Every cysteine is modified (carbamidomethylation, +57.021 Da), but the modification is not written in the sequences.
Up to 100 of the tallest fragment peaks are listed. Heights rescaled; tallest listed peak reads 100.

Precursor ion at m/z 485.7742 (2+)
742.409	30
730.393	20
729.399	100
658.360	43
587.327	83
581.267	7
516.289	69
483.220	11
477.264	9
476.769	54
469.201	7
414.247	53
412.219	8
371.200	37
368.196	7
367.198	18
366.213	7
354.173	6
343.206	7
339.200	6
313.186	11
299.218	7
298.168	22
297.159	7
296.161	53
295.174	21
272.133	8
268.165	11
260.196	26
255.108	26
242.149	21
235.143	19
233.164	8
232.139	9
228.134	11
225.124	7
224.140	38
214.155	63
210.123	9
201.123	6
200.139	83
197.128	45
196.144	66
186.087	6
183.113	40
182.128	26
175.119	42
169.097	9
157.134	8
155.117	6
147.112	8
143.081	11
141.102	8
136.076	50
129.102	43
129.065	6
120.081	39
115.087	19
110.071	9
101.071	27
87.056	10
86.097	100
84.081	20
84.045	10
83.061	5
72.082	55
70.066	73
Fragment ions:
ion	m/z
y1	175.12
y2	232.14
y5	516.29
y6	587.33
y7	658.36
y8	729.40
b2	242.15
b3	313.19
b2-H2O	224.14
b2-NH3	225.12
b3-H2O	295.17
b3-NH3	296.16
b4-H2O	366.21
b4-NH3	367.20
a1	101.07
a2	214.16
prec-H2O²⁺	476.77
prec-NH3²⁺	477.26
int. AA-CO	115.09
int. AG	129.07
int. AA	143.08
int. NI-CO	200.14
int. NI	228.13
Q-NH3 immonium	84.05
L/I immonium	86.10
N immonium	87.06
Best match: QLAAAGNIGR
Assignment confidence: 0.99
Competing matches: none found
Modifications: none; Chemical formula: C40H71N15O13; Calculated monoisotopic mass: 969.5356 Da; Share of listed intensity explained: 52%; Taxon: Caulobacter vibrioides; Residues whose order the peaks leave open: Q1-L2, G6-I8

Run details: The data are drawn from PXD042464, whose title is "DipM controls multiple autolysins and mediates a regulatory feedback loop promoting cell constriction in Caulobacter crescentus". Species: Caulobacter vibrioides. Sample details: strain: NA1000 derivative; material: cells; extract: anti-FLAG co-immunoprecipitation after formaldehyde crosslinking. The enzyme used for digestion was trypsin. Run on Q Exactive Plus, fragmented with HCD.